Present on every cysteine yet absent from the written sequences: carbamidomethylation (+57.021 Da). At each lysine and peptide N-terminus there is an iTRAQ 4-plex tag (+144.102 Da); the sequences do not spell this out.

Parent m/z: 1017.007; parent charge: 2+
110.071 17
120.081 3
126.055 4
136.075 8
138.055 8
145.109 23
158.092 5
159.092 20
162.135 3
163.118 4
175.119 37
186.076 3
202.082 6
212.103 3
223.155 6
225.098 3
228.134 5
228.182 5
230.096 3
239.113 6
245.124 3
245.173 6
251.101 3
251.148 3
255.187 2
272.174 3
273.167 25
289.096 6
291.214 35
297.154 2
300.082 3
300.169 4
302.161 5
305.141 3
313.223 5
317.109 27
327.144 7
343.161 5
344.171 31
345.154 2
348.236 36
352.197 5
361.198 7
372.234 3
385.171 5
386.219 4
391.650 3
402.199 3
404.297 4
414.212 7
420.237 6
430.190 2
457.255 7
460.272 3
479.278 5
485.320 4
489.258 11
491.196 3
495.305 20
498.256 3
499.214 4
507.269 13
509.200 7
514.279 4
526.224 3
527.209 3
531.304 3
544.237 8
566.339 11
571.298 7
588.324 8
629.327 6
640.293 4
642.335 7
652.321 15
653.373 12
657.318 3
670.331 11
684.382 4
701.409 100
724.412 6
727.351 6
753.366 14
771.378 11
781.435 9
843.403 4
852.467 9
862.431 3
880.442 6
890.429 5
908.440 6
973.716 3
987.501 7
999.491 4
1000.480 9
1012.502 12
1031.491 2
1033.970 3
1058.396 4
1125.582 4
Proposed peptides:
1. QFSYTHICAGASAFGK	0.99
Mods: only the fixed ones; Chemical formula: C86[13C]6H137N23[15N]2O25S; Intensity explained: 42%; Precursor neutral mass: 2031.999 Da; Residues whose order the peaks leave open: none
Fragment matches: y1 291.214 | y2 348.236 | y3 495.305 | y4 566.339 | y5 653.373 | y6 724.412 | y7 781.435 | y8 852.467 | y9 1012.502 | y10 1125.582 | b1 273.167 | b2 420.237 | b3 507.269 | b4 670.331 | b5 771.378 | b6 908.440 | b14²⁺ 843.403 | b3-H2O 489.258 | b4-H2O 652.321 | b5-H2O 753.366 | b6-H2O 890.429 | a1 245.173 | a3 479.278 | a4 642.335 | a6 880.442 | CAG internal 289.096 | THI internal 352.197 | immonium H 110.071 | immonium F 120.081 | immonium Y 136.075 | cleaved tag 145.109

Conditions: Sample species: Mus musculus. The sample: material: sperm; itraq mix: Cmtm4 knockout and wild type. Protein digestion was performed with trypsin. Source instrument: Q Exactive.